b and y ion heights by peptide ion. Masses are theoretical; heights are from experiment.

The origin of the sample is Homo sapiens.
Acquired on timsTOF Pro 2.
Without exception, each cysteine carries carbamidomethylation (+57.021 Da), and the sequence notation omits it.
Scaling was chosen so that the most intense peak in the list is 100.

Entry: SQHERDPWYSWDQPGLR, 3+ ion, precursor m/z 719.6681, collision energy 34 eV
    958.474 , 100 y8
    600.265 , 97 b9^2
    377.167 , 96 b6^2
    685.363 , 84 y6
    343.185 , 81 y6^2
    442.277 , 76 y4
    436.225 , 75 y7^2
    570.336 , 73 y5
    753.327 , 72 b6
    518.733 , 70 b8^2
    794.334 , 68 b12^2
    425.694 , 67 b7^2
    643.781 , 64 b10^2
    871.442 , 59 y7
    561.272 , 56 y9^2
    345.224 , 55 y3
    902.924 , 55 y14^2
    971.453 , 51 y15^2
    638.300 , 50 b5
    1121.537 , 49 y9
    1286.555 , 49 b10
    1307.617 , 34 y10
    858.363 , 32 b13^2
    850.380 , 31 b7
    1036.459 , 31 b8
    1404.670 , 8 y11
    1199.523 , 7 b9
    838.402 , 6 y13^2

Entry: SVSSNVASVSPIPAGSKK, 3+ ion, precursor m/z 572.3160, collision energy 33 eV
    884.520 , 100 y9
    587.351 , 93 y6
    797.488 , 87 y8
    732.352 , 82 b8
    764.920 , 68 y16^2
    700.435 , 68 y7
    294.179 , 63 y6^2
    1240.726 , 58 y13
    419.261 , 57 y4
    1070.620 , 50 y11
    645.320 , 49 b7
    574.283 , 43 b6
    492.298 , 36 y10^2
    721.404 , 25 y15^2
    1141.658 , 16 y12

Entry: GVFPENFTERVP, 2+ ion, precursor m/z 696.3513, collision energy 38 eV
    371.240 , 100 y3
    1235.605 , 77 y10
    862.442 , 74 y7
    601.330 , 55 y5
    1021.463 , 53 b9
    1177.564 , 37 b10
    991.484 , 33 y8
    748.399 , 10 y6
    1088.537 , 9 y9

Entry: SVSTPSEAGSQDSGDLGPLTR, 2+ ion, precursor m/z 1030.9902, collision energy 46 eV
    828.457 , 100 y8
    543.325 , 66 y5
    903.405 , 64 b10
    915.489 , 62 y9
    1233.523 , 60 b13
    276.167 , 53 y2
    688.315 , 45 b7
    1502.708 , 45 y15
    656.409 , 45 y6
    771.436 , 42 y7
    486.303 , 41 y4
    1030.516 , 40 y10
    1031.464 , 37 b11
    1158.575 , 37 y11
    1518.655 , 36 b16
    759.352 , 34 b8
    1575.677 , 31 b17
    1245.607 , 30 y12
    1405.571 , 30 b15
    1373.666 , 27 y14
    1146.491 , 24 b12
    1302.628 , 20 y13
    1686.793 , 5 y17

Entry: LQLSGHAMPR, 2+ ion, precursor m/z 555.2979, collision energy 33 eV
    838.424 , 100 b8
    474.249 , 91 y4
    755.362 , 75 y7
    272.172 , 62 y2
    442.266 , 59 b4
    403.212 , 54 y3
    611.308 , 53 y5
    996.504 , 50 y9
    868.446 , 49 y8
    707.383 , 48 b7
    668.330 , 41 y6

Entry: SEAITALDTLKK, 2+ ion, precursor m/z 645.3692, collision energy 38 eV
    889.535 , 100 y8
    217.082 , 83 b2
    788.488 , 57 y7
    1002.619 , 50 y9
    489.340 , 48 y4
    288.119 , 46 b3
    1073.656 , 44 y10
    401.203 , 44 b4
    502.251 , 43 b5
    604.366 , 35 y5
    717.451 , 27 y6
    902.447 , 17 b9

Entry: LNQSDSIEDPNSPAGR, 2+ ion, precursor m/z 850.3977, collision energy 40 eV
    813.385 , 100 y8
    698.358 , 91 y7
    400.230 , 91 y4
    758.368 , 69 b7
    942.428 , 54 y9
    443.225 , 52 b4
    558.252 , 47 b5
    645.284 , 45 b6
    1344.603 , 41 y13
    1142.544 , 36 y11
    1472.661 , 36 y14
    1257.571 , 35 y12
    1002.437 , 34 b9
    1099.490 , 33 b10
    232.140 , 31 y2
    887.411 , 31 b8
    1300.565 , 30 b12
    356.193 , 28 b3
    1055.512 , 28 y10
    487.262 , 27 y5
    1468.655 , 17 b14

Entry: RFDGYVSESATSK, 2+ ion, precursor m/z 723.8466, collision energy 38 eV
    738.357 , 100 b6
    234.145 , 99 y2
    406.230 , 92 y4
    493.262 , 85 y5
    1112.501 , 83 b10
    709.336 , 80 y7
    1300.580 , 53 b12
    1041.464 , 49 b9
    954.432 , 37 b8

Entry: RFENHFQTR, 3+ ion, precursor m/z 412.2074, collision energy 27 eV
    551.294 , 100 y4
    480.228 , 79 b7^2
    342.664 , 64 b5^2
    547.262 , 58 b4
    433.219 , 51 b3
    416.198 , 43 b6^2
    404.225 , 32 y3
    688.353 , 19 y5
    1078.506 , 13 y8
    684.321 , 6 b5

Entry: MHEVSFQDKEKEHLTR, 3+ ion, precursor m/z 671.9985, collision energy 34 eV
    759.389 , 100 y12^2
    941.974 , 91 y15^2
    873.444 , 81 y14^2
    912.490 , 67 y7
    715.873 , 63 y11^2
    497.218 , 53 b4
    808.923 , 48 y13^2
    655.352 , 47 y5
    783.447 , 44 y6
    616.274 , 36 b10^2

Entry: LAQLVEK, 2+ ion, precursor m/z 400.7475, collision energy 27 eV
    687.404 , 100 y6
    488.308 , 68 y4
    616.366 , 58 y5
    525.340 , 42 b5
    276.155 , 28 y2
    426.271 , 23 b4
    375.224 , 23 y3
    313.187 , 12 b3

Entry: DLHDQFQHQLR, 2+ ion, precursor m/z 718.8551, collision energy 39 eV
    609.263 , 100 b5
    366.177 , 84 b3
    884.390 , 83 b7
    416.262 , 68 y3
    1071.533 , 68 y8
    1149.507 , 60 b9
    553.320 , 59 y4
    956.506 , 57 y7
    1021.449 , 47 b8
    828.448 , 41 y6
    681.379 , 37 y5
    481.204 , 36 b4
    756.331 , 34 b6